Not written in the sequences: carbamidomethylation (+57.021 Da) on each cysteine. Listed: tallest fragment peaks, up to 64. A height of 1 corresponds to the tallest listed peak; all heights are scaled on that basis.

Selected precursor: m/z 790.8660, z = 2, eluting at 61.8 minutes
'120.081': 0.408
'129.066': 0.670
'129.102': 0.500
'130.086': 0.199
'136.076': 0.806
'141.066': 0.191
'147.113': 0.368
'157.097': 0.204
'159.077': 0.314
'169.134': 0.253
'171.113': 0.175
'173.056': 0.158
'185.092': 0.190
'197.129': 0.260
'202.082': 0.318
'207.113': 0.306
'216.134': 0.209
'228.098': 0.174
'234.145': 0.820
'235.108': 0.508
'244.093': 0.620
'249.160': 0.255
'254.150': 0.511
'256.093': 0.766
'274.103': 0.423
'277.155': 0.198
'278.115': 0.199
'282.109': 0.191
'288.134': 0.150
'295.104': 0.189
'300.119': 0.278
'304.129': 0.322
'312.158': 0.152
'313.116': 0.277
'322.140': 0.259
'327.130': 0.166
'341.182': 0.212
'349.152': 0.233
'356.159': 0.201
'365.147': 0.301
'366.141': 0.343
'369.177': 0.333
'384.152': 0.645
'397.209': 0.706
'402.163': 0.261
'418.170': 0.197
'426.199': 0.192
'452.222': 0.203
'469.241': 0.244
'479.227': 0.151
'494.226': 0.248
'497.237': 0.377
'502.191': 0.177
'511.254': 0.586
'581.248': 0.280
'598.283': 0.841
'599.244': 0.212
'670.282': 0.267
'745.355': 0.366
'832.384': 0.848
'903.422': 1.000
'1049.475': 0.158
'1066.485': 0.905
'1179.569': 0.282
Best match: GADGTLYASFSNYSK - very high
Mass error: +1.3 ppm
Bonds covered: 12 of 14
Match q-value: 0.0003
From protein: Uncharacterized protein (TDE_2708, Q73J68)
Organism: Treponema denticola
Precursor neutral mass: 1579.717 Da
Order not fixed by the main ion series: G1-A2, G4-T5
Labelled peaks:
y1 147.113
y2 234.145
y3 397.209
y4 511.254
y5 598.283
y6 745.355
y7 832.384
y8 903.422
y9 1066.485
y10 1179.569
b2 129.066
b3 244.093
b5 402.163
y1-18 129.102
y1-17 130.086
y2-18 216.134
y4-17 494.226
b5-18 384.152
b6-18 497.237
GT-18 internal 141.066
GT internal 159.077
DG internal 173.056
SN internal 202.082
YA-28 internal 207.113
YA internal 235.108
LY-28 internal 249.160
DGT-18 internal 256.093
DGT internal 274.103
LY internal 277.155
NY internal 278.115
YAS-18 internal 304.129
YAS internal 322.140
FSN internal 349.152
SNY internal 365.147
immonium F 120.081
immonium Y 136.076

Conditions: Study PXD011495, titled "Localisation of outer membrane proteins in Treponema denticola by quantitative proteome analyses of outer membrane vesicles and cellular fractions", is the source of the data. The specimen is from Treponema denticola ATCC 35405. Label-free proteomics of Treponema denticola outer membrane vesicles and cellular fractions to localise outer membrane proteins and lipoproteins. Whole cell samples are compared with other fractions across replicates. Experimental condition: strain: ATCC 35405. The sample was digested using trypsin. Peptides were fragmented with HCD and the spectra were recorded on Q Exactive.